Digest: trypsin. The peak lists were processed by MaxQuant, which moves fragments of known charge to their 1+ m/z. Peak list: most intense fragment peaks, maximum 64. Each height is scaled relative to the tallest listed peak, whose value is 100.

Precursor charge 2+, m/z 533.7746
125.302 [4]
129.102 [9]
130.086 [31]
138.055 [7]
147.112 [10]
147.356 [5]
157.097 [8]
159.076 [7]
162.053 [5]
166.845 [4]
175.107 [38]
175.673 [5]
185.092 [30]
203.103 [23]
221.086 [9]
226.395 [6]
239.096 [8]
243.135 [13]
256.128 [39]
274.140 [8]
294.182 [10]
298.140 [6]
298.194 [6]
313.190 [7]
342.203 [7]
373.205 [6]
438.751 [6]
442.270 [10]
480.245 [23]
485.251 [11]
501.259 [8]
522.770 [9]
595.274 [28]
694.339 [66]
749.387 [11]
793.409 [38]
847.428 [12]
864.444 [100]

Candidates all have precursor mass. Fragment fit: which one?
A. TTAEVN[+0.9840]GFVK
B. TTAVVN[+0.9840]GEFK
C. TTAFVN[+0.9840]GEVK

It is B, TTAVVN[+0.9840]GEFK.

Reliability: very high
Ions assigned:
ion	m/z
y1-H2O	129.102
y1-NH3	130.086
y1	147.112
a2	175.107
b2-H2O	185.092
b2	203.103
b3-H2O	256.128
b3	274.140
y2	294.182
y5^2	298.140
b4	373.205
y4	480.245
y5	595.274
y6	694.339
y7	793.409
y8-NH3	847.428
y8	864.444